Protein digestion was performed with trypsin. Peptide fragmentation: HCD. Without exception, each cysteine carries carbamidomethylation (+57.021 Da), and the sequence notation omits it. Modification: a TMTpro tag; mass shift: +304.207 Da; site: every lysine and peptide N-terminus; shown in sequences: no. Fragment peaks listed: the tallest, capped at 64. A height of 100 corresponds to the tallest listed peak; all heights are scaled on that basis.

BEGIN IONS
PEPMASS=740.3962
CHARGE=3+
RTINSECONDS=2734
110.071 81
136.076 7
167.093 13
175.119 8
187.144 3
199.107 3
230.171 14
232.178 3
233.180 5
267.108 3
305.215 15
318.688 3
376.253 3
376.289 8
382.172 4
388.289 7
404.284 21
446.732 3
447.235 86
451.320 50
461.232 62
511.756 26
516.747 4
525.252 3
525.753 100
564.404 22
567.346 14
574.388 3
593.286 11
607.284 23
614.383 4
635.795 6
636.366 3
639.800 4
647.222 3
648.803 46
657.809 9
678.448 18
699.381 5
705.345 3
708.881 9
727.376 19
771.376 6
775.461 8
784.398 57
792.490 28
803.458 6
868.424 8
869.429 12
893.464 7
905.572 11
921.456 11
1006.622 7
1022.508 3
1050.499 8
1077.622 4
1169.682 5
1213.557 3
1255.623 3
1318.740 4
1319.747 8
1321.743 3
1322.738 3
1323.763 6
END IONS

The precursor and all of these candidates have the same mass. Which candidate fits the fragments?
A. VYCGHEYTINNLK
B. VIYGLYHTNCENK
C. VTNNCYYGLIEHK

VYCGHEYTINNLK, labeled A. Matched b and y ion counts: 19 for A, 2 for B and 3 for C.

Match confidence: 0.99
Identified fragments:
- 110.071: imm(H)
- 136.076: imm(Y)
- 267.108: int HE
- 305.215: cleaved tag
- 376.289: a1
- 404.284: b1
- 451.320: y1
- 461.232: b5²⁺
- 516.747: b6-H2O²⁺
- 525.753: b6²⁺
- 564.404: y2
- 567.346: b2
- 607.284: b7²⁺
- 648.803: b8-H2O²⁺
- 657.809: b8²⁺
- 678.448: y3
- 699.381: a3
- 705.345: b9-H2O²⁺
- 727.376: b3
- 771.376: b10²⁺
- 775.461: y4-NH3
- 784.398: b4
- 792.490: y4
- 893.464: a5
- 905.572: y5
- 921.456: b5
- 1006.622: y6
- 1022.508: a6
- 1050.499: b6
- 1169.682: y7
- 1213.557: b7